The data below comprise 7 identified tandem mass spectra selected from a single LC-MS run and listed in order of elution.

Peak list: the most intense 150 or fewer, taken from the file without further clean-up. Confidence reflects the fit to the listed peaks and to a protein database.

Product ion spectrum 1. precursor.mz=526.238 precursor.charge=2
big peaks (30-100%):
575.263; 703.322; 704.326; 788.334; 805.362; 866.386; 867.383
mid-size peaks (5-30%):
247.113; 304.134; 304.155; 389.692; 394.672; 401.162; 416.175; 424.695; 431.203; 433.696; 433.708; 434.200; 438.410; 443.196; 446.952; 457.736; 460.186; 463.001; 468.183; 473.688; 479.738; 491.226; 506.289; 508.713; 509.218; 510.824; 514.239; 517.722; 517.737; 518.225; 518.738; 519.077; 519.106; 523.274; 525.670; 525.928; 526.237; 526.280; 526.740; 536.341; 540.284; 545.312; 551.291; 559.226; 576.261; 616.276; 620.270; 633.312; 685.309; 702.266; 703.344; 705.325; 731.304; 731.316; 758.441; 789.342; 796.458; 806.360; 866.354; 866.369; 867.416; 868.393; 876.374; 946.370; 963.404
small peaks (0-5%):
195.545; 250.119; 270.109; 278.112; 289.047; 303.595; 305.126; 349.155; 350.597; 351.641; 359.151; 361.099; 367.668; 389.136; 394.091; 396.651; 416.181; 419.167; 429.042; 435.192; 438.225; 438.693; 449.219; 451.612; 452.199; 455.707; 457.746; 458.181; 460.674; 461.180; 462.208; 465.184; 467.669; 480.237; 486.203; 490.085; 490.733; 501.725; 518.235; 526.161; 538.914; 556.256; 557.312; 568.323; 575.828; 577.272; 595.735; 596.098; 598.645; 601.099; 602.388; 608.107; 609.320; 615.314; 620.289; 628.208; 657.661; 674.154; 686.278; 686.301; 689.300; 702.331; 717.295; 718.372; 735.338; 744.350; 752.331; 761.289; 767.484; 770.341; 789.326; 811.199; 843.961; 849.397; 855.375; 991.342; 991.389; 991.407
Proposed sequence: ANYQRDGPM (prob. 99%)
Residues the ladder does not order: A1-N2, P8-M9
Peaks accounted for:
- 247.113: y2+
- 304.134: y3+
- 575.263: y5+
- 703.322: y6+
- 866.386: y7+
- 433.696: y7++
- 349.155: b3+
- 633.312: b5+
- 805.362: b7+
- 685.309: y6-H2O+
- 686.301: y6-NH3+
- 424.695: y7-H2O++
- 963.404: y8-NH3+
- 460.186: b4-NH3+
- 731.316: b6-NH3+
- 788.334: b7-NH3+
- 394.672: b7-NH3++
- 443.196: b8-NH3++
- 517.722: precursor-NH3++
- 526.237: precursor++
- 250.119: internal NY-CO
- 270.109: internal DGP
- 278.112: internal NY
- 434.200: y7++ M+1
- 518.225: precursor-NH3++ M+1
- 526.740: precursor++ M+1
- 576.261: y5+ M+1
- 704.326: y6+ M+1
- 705.325: y6+ M+2
- 789.342: b7-NH3+ M+1
- 806.360: b7+ M+1
- 867.383: y7+ M+1
- 868.393: y7+ M+2

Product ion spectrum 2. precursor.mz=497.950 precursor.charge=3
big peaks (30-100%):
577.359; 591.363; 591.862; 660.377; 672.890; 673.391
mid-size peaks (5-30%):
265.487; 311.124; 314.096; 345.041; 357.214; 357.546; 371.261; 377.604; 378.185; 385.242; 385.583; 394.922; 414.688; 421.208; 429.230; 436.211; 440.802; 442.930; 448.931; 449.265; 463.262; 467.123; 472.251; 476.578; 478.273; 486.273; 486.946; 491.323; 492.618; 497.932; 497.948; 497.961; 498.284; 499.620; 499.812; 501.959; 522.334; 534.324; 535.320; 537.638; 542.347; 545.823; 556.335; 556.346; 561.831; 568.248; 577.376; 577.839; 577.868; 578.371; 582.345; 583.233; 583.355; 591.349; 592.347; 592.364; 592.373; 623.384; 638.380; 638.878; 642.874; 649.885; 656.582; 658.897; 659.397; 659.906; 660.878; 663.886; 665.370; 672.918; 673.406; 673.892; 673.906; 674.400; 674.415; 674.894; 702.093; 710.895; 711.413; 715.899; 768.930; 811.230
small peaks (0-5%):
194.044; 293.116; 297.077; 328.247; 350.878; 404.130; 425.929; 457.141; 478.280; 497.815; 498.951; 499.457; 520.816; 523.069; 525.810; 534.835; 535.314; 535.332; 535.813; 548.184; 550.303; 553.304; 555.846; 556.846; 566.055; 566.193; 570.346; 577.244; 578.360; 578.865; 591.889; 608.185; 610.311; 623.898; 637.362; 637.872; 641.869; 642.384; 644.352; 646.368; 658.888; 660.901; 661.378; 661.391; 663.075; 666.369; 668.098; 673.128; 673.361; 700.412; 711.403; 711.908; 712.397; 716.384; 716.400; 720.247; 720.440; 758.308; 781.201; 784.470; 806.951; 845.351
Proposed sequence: ATEKRVRNLLYE (prob. 90%)
From protein: Serine--tRNA ligase, mitochondrial (Sars2, Q9JJL8)
Residues the ladder does not order: E3-N8
Peaks accounted for:
- 311.124: y2+
- 660.377: y10++
- 710.895: y11++
- 478.273: b8++
- 591.363: b10++
- 672.890: b11++
- 293.116: y2-H2O+
- 525.810: b9-H2O++
- 582.345: b10-H2O++
- 663.886: b11-H2O++
- 497.948: precursor+++
- 498.284: precursor+++ M+1
- 591.862: b10++ M+1
- 592.364: b10++ M+2
- 660.878: y10++ M+1
- 661.378: y10++ M+2
- 711.403: y11++ M+1
- 711.908: y11++ M+2

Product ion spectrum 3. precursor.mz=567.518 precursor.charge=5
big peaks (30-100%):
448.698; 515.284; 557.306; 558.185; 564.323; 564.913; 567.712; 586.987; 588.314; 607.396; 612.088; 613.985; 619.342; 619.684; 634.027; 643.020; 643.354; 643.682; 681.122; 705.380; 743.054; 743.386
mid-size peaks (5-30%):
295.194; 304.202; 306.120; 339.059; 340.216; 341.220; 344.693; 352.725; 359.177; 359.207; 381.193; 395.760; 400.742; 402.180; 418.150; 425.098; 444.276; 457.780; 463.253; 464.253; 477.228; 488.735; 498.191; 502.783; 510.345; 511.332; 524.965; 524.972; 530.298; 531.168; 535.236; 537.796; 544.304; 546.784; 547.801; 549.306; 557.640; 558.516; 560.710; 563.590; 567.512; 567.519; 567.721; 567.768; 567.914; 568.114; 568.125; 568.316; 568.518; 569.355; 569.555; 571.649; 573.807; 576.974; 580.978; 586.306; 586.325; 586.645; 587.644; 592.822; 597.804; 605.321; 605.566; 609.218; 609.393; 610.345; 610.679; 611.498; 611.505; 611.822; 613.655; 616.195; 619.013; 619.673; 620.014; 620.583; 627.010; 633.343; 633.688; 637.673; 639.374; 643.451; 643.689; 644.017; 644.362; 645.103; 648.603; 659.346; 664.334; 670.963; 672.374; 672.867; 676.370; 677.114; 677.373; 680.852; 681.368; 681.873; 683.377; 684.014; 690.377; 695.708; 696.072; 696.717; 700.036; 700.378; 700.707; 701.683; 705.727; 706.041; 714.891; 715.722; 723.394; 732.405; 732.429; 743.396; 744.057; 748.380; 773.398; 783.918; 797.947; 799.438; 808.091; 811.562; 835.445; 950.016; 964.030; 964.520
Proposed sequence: RTHRHLLDGIQRADSVAWNPHKLL (prob. 90%)
From protein: Cysteine sulfinic acid decarboxylase (Csad, Q9DBE0)
Residues the ladder does not order: R1-H5, G9-D14, V16-A17, W18-N19, H21-L24
Peaks accounted for:
- 510.345: y4+
- 607.396: y5+
- 304.202: y5++
- 344.693: b5++
- 457.780: b7++
- 515.284: b8++
- 835.445: b14++
- 557.306: b14+++
- 586.306: b15+++
- 964.030: b17++
- 643.020: b17+++
- 743.054: b19+++
- 567.519: precursor^5
- 557.640: b14+++ M+1
- 567.721: precursor^5 M+1
- 586.645: b15+++ M+1
- 643.354: b17+++ M+1
- 643.689: b17+++ M+2
- 743.386: b19+++ M+1

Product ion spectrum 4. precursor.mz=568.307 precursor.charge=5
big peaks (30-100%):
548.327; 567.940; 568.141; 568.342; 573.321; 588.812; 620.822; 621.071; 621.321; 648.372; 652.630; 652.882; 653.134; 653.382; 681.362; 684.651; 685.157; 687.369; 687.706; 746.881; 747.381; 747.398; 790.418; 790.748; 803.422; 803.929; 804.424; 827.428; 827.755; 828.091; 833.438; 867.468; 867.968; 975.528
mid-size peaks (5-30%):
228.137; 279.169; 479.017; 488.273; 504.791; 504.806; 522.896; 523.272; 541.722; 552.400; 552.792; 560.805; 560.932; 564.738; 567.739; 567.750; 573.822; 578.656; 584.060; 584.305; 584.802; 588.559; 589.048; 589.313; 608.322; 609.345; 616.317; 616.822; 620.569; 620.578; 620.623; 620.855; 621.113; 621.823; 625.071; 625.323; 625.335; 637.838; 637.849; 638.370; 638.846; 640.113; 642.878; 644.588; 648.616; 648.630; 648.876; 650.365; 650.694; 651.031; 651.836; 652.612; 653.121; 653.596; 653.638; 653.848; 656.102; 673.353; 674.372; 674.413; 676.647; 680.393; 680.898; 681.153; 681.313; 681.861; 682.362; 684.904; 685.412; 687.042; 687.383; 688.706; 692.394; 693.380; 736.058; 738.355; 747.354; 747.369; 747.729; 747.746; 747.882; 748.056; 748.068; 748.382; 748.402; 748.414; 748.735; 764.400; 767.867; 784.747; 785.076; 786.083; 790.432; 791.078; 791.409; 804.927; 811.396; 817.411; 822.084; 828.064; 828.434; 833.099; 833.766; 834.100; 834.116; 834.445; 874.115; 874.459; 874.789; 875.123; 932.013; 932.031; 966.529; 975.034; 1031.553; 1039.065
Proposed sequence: LNLQEYQSKKLMSEHGVRVQRFF (prob. 99%)
From protein: Succinate--CoA ligase [GDP-forming] subunit beta, mitochondrial (Suclg2, Q9Z2I8)
Residues the ladder does not order: L1-N2, Q4-E5, S8-K9, G16-V19, R21-F23
Peaks accounted for:
- 504.791: y8++
- 573.321: y9++
- 637.838: y10++
- 681.362: y11++
- 746.881: y12++
- 803.422: y13++
- 867.468: y14++
- 578.656: y14+++
- 975.034: y16++
- 650.365: y16+++
- 1039.065: y17++
- 747.398: y18+++
- 833.099: y20+++
- 228.137: b2+
- 552.792: b9++
- 747.746: b19+++
- 790.418: b20+++
- 738.355: y12-NH3++
- 966.529: y16-NH3++
- 608.322: b10-NH3++
- 573.822: y9++ M+1
- 650.694: y16+++ M+1
- 651.031: y16+++ M+2
- 681.861: y11++ M+1
- 682.362: y11++ M+2
- 747.381: y12++ M+1
- 747.729: y18+++ M+1
- 790.748: b20+++ M+1
- 791.078: b20+++ M+2
- 791.409: b20+++ M+3
- 803.929: y13++ M+1
- 804.424: y13++ M+2
- 804.927: y13++ M+3
- 833.438: y20+++ M+1
- 833.766: y20+++ M+2
- 834.100: y20+++ M+3
- 867.968: y14++ M+1

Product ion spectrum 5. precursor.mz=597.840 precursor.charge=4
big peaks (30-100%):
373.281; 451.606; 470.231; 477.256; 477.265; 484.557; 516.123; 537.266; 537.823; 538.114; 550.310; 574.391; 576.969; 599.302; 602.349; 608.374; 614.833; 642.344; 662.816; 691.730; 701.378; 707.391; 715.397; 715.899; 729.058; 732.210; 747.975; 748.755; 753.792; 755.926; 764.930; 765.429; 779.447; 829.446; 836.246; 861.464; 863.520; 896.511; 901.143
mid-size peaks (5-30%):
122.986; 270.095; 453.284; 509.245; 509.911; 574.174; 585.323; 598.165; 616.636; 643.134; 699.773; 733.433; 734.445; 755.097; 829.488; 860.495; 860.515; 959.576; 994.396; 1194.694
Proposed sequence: FIGVKSVEVPEELQVHSHLLK (prob. 90%)
From protein: 2-oxoadipate dehydrogenase complex component E1 (Dhtkd1, A2ATU0)
Residues the ladder does not order: F1-V7, P10-E11, L13-V15, H16-H18, L19-K21
Peaks accounted for:
- 373.281: y3+
- 734.445: y6+
- 537.823: y9++
- 602.349: y10++
- 715.397: y12++
- 477.265: y12+++
- 764.930: y13++
- 829.446: y14++
- 860.495: b8+
- 959.576: b9+
- 755.926: y13-H2O++
- 715.899: y12++ M+1

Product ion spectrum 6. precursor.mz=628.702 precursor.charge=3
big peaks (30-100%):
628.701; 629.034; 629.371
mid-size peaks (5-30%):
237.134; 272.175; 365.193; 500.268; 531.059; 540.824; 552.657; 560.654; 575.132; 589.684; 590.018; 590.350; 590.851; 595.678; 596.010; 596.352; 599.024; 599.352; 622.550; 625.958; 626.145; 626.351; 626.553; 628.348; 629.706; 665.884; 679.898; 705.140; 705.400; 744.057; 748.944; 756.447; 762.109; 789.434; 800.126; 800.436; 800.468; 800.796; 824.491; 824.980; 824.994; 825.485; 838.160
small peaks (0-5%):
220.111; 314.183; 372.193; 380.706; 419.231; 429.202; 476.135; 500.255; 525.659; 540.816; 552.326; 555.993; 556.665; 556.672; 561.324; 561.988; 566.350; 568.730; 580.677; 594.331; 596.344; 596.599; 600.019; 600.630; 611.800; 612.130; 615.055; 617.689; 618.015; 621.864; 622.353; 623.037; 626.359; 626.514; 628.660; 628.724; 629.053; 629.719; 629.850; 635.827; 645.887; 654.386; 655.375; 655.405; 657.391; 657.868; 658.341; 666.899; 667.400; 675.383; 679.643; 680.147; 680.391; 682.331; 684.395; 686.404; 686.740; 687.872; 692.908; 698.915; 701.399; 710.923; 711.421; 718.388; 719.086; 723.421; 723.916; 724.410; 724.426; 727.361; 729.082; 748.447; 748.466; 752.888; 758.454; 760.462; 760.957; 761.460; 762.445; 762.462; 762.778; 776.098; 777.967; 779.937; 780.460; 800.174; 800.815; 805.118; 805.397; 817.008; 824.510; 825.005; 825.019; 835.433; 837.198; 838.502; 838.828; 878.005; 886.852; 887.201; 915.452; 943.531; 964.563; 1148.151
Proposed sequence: VHQVLYRALVSTKWLA (prob. 90%)
From protein: Thiosulfate sulfurtransferase (Tst, P52196)
Residues the ladder does not order: Y6-L9, S11-T12, W14-A16
Peaks accounted for:
- 705.400: y6+
- 654.386: y11++
- 710.923: y12++
- 760.462: y13++
- 824.491: y14++
- 595.678: y15+++
- 237.134: b2+
- 365.193: b3+
- 540.816: b9++
- 684.395: b12++
- 748.447: b13++
- 675.383: b12-H2O++
- 623.037: precursor-NH3+++
- 628.701: precursor+++
- 596.010: y15+++ M+1
- 596.344: y15+++ M+2
- 629.034: precursor+++ M+1
- 629.371: precursor+++ M+2
- 629.706: precursor+++ M+3
- 711.421: y12++ M+1
- 748.944: b13++ M+1
- 760.957: y13++ M+1
- 761.460: y13++ M+2
- 824.994: y14++ M+1

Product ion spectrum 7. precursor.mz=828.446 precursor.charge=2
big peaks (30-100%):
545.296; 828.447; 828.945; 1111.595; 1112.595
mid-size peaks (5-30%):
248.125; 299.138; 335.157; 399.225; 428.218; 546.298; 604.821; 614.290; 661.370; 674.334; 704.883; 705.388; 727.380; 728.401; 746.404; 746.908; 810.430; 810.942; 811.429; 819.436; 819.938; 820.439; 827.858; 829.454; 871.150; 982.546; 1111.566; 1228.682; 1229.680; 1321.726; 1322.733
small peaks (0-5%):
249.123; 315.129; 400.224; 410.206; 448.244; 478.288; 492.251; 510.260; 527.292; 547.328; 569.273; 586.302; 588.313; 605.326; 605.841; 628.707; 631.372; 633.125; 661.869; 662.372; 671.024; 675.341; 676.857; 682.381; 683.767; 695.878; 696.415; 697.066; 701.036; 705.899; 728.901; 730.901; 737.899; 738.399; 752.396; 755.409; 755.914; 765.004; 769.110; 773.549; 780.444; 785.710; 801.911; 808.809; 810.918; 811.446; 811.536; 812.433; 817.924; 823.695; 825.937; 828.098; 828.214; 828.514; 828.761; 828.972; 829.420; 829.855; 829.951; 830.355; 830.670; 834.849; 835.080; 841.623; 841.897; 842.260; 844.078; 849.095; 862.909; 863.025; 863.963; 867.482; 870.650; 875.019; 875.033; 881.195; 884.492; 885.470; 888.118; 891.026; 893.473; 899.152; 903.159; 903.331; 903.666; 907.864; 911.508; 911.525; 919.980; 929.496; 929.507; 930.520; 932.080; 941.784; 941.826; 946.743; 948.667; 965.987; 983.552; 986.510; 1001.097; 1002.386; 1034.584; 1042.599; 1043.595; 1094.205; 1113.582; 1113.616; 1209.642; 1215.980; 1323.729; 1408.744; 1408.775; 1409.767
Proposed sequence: AEGGLWLRVEPLSTQ (prob. 99%)
Residues the ladder does not order: A1-E2, R8-V9
Peaks accounted for:
- 248.125: y2+
- 335.157: y3+
- 448.244: y4+
- 545.296: y5+
- 674.334: y6+
- 929.496: y8+
- 1042.599: y9+
- 1228.682: y10+
- 728.401: y13++
- 315.129: b4+
- 428.218: b5+
- 614.290: b6+
- 727.380: b7+
- 982.546: b9+
- 1111.595: b10+
- 604.821: b11++
- 1321.726: b12+
- 661.370: b12++
- 1408.744: b13+
- 704.883: b13++
- 755.409: b14++
- 527.292: y5-H2O+
- 911.508: y8-H2O+
- 605.841: y10-H2O++
- 410.206: b5-H2O+
- 695.878: b13-H2O++
- 746.404: b14-H2O++
- 586.302: a6+
- 819.436: precursor-H2O++
- 819.938: precursor-NH3++
- 828.447: precursor++
- 399.225: internal PLST
- 546.298: y5+ M+1
- 605.326: b11++ M+1
- 661.869: b12++ M+1
- 662.372: b12++ M+2
- 675.341: y6+ M+1
- 705.388: b13++ M+1
- 728.901: y13++ M+1
- 746.908: b14-H2O++ M+1
- 755.914: b14++ M+1
- 820.439: precursor-NH3++ M+1
- 828.945: precursor++ M+1
- 829.454: precursor++ M+2
- 829.951: precursor++ M+3
- 983.552: b9+ M+1
- 1043.595: y9+ M+1
- 1112.595: b10+ M+1
- 1229.680: y10+ M+1
- 1322.733: b12+ M+1
- 1323.729: b12+ M+2

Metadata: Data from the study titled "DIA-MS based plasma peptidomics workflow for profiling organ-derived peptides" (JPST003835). The biological material was derived from Mus musculus. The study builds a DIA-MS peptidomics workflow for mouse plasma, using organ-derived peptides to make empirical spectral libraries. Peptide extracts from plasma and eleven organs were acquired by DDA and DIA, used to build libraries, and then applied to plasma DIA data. The sample: material: liver; extract: endogenous peptide extract. No protease was added before measurement. Analysis was carried out on timsTOF HT.